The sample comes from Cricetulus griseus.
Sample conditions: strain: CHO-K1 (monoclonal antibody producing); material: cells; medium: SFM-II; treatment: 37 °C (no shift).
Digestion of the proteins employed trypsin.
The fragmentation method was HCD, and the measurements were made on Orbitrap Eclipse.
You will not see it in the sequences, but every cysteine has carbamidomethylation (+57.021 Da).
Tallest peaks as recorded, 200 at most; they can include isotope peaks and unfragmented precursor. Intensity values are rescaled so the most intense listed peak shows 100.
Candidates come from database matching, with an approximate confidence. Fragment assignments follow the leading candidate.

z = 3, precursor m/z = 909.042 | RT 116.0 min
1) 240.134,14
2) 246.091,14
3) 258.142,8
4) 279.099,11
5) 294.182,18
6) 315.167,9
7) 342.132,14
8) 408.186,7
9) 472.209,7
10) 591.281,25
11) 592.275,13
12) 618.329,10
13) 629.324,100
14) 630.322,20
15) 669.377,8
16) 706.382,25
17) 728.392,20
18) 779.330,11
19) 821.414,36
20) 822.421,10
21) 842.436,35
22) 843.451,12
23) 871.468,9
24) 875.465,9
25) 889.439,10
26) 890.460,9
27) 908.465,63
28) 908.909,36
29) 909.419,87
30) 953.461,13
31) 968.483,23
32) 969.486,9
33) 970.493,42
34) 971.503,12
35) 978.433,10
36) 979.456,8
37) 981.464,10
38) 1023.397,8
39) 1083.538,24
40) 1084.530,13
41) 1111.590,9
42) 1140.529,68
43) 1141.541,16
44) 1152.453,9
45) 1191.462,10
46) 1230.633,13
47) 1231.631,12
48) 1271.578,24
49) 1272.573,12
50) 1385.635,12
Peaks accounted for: y2+ +FK = 294.182, y6+ = 706.382, y7+ +D = 821.414, y8+ +F = 968.483, y10+ +GD = 1140.529, y11+ +M = 1271.578, y12+ +N = 1385.635, b2+ +YD = 279.099, b7+ = 779.330, b9+ +DE = 1023.397, b10+ +E = 1152.453, y5-NH3+ = 618.329, b11-H2O+ = 1191.462, int(QDLD) = 472.209, y7+ M+1 = 822.421, y8+ M+1 = 969.486, y10+ M+1 = 1141.541, y11+ M+1 = 1272.573
Possible sequences:
1. YDSGQDLDEEGMNMGDFDANNIFK | fairly high
Theoretical neutral mass: 2724.0956 Da | Matched intensity: 32% | Backbone bonds with an ion: 11 of 23 | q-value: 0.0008